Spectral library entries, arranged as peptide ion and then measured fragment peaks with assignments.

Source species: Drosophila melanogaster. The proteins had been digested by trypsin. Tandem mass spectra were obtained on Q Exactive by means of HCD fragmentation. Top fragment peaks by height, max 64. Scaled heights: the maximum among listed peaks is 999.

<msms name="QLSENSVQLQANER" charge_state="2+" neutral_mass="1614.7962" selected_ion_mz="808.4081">
<mass_to_charge>101.071 102.055 110.072 129.102 136.076 143.082 147.113 167.082 171.077 173.128 175.119 185.092 185.128 189.087 196.144 197.128 199.180 201.123 214.155 215.139 217.082 224.139 226.155 227.175 233.096 242.150 272.124 275.208 284.160 302.171 310.176 314.207 318.165 341.146 353.181 359.156 371.192 377.167 436.219 444.247 454.230 462.256 472.240 489.241 490.252 491.263 525.265 567.318 585.321 603.329 617.297 649.426 730.381 799.400 799.900 858.445 932.429 957.504 1006.429 1044.549 1045.530 1158.582 1159.570 1374.658</mass_to_charge>
<intensity>218 239 120 468 209 142 206 161 231 117 343 232 165 295 165 248 184 252 354 146 114 129 158 286 154 205 318 125 488 148 178 130 124 601 140 999 231 272 317 195 818 332 982 190 389 156 179 174 169 122 209 340 259 179 206 423 674 128 128 266 128 185 140 305</intensity>
<label>"a1+" "E immonium" "" "" "" "" "" "" "" "" "y1+" "" "" "" "" "" "" "" "a2+" "" "" "b2-H2O+" "" "" "" "b2+" "" "" "" "" "" "" "" "" "" "" "" "" "" "" "" "" "" "y4+" "" "" "" "" "" "" "y5+" "" "y6+" "precursor-H2O++" "precursor-NH3++" "y7+" "" "y8+" "" "y9+" "" "y10+" "" "y12+"</label>
</msms>
How sure: 0.98